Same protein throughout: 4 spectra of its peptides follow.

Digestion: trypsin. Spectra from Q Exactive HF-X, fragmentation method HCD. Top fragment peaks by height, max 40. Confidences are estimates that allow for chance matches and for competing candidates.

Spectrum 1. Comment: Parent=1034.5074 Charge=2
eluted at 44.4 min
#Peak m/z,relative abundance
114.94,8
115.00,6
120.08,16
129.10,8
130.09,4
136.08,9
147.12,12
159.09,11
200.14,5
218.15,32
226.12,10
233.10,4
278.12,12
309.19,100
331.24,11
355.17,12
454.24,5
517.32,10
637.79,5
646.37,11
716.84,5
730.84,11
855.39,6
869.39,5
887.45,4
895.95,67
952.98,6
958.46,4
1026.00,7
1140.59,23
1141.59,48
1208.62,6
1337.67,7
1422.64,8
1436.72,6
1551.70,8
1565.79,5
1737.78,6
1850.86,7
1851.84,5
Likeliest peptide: YNPQEVEAGRYDEWIAK
Chance of being right: 99%
Marked peaks:
- 129.10: y1-H2O
- 130.09: y1-NH3
- 136.08: immonium Y
- 147.12: y1
- 159.09: immonium W
- 200.14: y2-H2O
- 218.15: y2
- 226.12: int. PQ
- 278.12: b2
- 331.24: y3
- 355.17: int. PQE
- 454.24: int. PQEV
- 517.32: y4
- 646.37: y5
- 869.39: b14++
- 895.95: y15++
- 952.98: y16++
- 1026.00: p-NH3++
- 1208.62: y10
- 1337.67: y11
- 1422.64: b12
- 1551.70: b13
- 1565.79: y13
- 1737.78: b14
- 1850.86: b15

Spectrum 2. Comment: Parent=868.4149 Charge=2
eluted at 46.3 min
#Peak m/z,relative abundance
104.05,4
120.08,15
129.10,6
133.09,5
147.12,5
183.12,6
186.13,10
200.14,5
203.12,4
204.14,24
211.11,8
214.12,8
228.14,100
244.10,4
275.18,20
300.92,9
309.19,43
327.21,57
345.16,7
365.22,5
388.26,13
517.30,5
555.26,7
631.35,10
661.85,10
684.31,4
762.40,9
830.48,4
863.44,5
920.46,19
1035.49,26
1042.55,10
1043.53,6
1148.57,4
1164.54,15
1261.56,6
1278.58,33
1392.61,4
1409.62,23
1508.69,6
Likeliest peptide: INVMNEDGTMNELAGK
Chance of being right: 99%
Marked peaks:
- 104.05: immonium M
- 129.10: y1-H2O
- 147.12: y1
- 186.13: y2-H2O
- 200.14: a2
- 204.14: y2
- 211.11: b2-NH3
- 214.12: int. NV
- 228.14: b2
- 244.10: int. NE
- 275.18: y3
- 327.21: b3
- 345.16: int. NVM
- 388.26: y4
- 517.30: y5
- 555.26: b5-NH3
- 631.35: y6
- 684.31: b6-NH3
- 762.40: y7
- 863.44: y8
- 920.46: y9
- 1035.49: y10
- 1164.54: y11
- 1261.56: y12-NH3
- 1278.58: y12
- 1392.61: y13-NH3
- 1409.62: y13
- 1508.69: y14

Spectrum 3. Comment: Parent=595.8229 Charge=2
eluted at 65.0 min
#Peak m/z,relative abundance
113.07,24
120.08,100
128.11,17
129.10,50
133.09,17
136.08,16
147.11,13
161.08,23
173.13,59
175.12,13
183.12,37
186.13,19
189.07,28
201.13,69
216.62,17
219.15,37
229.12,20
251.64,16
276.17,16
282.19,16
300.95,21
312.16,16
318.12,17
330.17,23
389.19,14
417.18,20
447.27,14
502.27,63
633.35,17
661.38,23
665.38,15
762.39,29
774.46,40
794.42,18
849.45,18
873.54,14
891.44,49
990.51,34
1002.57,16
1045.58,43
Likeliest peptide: GMEVLMELIR
Chance of being right: 99%
Marked peaks:
- 161.08: a2
- 175.12: y1
- 189.07: b2
- 318.12: b3
- 389.19: a4
- 417.18: b4
- 661.38: y5
- 774.46: y6
- 873.54: y7
- 1002.57: y8

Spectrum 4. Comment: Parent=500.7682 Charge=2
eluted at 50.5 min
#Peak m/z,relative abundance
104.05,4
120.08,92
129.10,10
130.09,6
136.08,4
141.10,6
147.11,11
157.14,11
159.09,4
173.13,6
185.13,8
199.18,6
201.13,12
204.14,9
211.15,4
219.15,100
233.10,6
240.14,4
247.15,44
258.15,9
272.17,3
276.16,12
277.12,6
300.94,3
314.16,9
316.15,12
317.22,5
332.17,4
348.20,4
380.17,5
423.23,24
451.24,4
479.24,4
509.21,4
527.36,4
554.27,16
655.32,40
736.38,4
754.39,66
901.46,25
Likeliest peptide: VFVTMFEK
Chance of being right: 99%
Marked peaks:
- 104.05: immonium M
- 120.08: immonium F
- 129.10: y1-H2O
- 130.09: y1-NH3
- 147.11: y1
- 173.13: int. VT-CO
- 201.13: int. VT
- 219.15: a2
- 233.10: int. TM
- 247.15: b2
- 258.15: y2-H2O
- 276.16: y2
- 277.12: int. FE
- 314.16: int. VTM-H2O
- 332.17: int. VTM
- 348.20: int. FVT
- 380.17: int. TMF
- 423.23: y3
- 479.24: int. FVTM
- 509.21: int. TMFE
- 554.27: y4
- 655.32: y5
- 736.38: y6-H2O
- 754.39: y6
- 901.46: y7

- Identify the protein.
  Valine--tRNA ligase (valS, A0AAW8RCY7, Carnobacterium divergens).

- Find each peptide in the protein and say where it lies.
  YNPQEVEAGRYDEWIAK (11-27), VFVTMFEK (161-168), INVMNEDGTMNELAGK (297-312), GMEVLMELIR (725-734).

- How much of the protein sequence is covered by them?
  Sequence coverage is 6% (51 of 881 residues).